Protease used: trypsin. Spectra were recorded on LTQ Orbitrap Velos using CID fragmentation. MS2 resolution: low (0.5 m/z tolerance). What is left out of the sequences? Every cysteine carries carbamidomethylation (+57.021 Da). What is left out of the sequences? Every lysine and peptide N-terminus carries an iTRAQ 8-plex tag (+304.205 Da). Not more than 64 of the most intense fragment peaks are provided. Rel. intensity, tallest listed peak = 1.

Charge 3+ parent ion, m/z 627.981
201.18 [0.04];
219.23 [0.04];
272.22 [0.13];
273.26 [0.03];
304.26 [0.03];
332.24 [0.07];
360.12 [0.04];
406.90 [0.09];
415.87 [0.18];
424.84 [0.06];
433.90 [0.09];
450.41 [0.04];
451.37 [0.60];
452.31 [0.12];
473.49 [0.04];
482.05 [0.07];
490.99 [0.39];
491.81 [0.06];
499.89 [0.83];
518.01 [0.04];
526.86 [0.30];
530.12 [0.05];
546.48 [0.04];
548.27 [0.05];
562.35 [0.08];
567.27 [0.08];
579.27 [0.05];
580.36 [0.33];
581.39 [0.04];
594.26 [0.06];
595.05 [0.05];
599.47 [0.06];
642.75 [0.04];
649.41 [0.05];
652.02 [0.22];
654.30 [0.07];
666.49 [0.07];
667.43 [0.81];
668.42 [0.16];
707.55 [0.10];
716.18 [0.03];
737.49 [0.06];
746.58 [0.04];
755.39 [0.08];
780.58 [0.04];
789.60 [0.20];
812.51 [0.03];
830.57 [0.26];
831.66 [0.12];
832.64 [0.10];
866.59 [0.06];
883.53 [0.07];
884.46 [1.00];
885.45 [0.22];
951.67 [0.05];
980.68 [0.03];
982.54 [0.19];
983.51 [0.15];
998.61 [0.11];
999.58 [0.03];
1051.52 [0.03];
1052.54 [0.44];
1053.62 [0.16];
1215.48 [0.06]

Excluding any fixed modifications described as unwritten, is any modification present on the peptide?
Yes, record oxidation on M1.

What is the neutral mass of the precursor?
1880.921 Da [(m/z − 1.00728) × 3].

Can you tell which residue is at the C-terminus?
Lysine, K.

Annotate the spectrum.
b5 = 884.46, y6++ = 499.89, y3 = 667.43, y1 = 451.37, b7 = 1052.54, y6-H2O++ or b6++ = 490.99, y2 = 580.36, b7++ = 526.86, y4 = 830.57, b5 isotope = 885.45, b9++ = 652.02, y4++ = 415.87, y3 isotope = 668.42, b7 isotope = 1053.62, y4 isotope = 831.66, y6 = 998.61, b10-H2O++ or y10-NH3++ = 707.55, b5-H2O++ = 433.90, y2-H2O = 562.35, b4 = 755.39, b2 = 567.27, b3 = 654.30, y5-H2O = 883.53, b8 = 1215.48, b8-H2O++ = 599.47, b4-H2O = 737.49, y2 isotope = 581.39, y4-H2O = 812.51, y6 isotope = 999.58

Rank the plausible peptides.
M(ox)DSTEPAYSEK (confidence 0.99)

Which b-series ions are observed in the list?
b2, b3, b4, b5, b7, b8 and b9.